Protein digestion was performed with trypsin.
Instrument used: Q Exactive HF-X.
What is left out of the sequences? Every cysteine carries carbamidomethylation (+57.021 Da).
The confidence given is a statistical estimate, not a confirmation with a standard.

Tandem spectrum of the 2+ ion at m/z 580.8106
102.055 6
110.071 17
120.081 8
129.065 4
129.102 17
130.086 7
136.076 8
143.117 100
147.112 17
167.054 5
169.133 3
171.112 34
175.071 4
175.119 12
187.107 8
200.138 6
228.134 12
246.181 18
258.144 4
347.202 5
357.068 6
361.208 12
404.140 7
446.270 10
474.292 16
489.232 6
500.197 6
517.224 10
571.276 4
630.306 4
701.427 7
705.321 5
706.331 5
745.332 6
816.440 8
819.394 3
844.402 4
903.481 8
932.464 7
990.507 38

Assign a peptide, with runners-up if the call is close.
AVSSDNILDVK
Reliability: secure, 99%

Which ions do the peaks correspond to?
y1-H2O 129.10; y1-NH3 130.09; a2 143.12; y1 147.11; b2 171.11; SS internal 175.07; VS internal 187.11; NI-CO internal 200.14; NI internal 228.13; y2 246.18; b3 258.14; y3 361.21; SSDN internal 404.14; y4 474.29; y7 816.44; y8 903.48; y9 990.51

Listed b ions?
b2 and b3.

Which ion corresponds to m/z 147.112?
The peak at m/z 147.112 is assigned to y1, which represents the last residue (K), charge 1+.

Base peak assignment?
m/z 143.117 is labelled a2, which refers to the first 2 residues (AV), charge 1+, minus CO.